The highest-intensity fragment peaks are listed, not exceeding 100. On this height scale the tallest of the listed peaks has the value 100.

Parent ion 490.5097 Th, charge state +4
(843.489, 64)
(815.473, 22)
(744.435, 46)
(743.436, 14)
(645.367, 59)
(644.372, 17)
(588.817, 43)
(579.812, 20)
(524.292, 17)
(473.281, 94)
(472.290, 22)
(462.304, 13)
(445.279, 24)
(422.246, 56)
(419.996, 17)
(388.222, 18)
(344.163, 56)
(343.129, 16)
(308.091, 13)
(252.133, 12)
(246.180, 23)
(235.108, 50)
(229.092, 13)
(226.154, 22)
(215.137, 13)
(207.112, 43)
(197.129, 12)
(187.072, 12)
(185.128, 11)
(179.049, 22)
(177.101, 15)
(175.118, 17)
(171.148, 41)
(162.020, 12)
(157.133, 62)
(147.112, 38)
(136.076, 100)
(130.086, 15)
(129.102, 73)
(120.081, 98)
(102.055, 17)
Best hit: AINNEQLEGFPKKDEVK 90%
PTMs: none
Formula: C86H139N23O29
Precursor error: -0.6 ppm
Precursor neutral mass: 1958.010 Da
Fragment assignments:
m/z 102.055: immonium E
m/z 120.081: immonium F
m/z 129.102: y1-H2O+
m/z 130.086: y1-NH3+
m/z 147.112: y1+
m/z 157.133: a2+
m/z 185.128: b2+
m/z 246.180: y2+
m/z 422.246: y7++
m/z 524.292: y9++
m/z 579.812: y10-H2O++
m/z 588.817: y10++
m/z 843.489: y7+

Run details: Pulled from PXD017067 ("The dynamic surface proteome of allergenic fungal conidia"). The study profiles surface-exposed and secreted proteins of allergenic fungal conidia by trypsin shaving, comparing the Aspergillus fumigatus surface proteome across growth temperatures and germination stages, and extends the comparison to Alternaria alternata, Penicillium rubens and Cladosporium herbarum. Protease used: trypsin. The mass spectrometer used for acquisition was Q Exactive.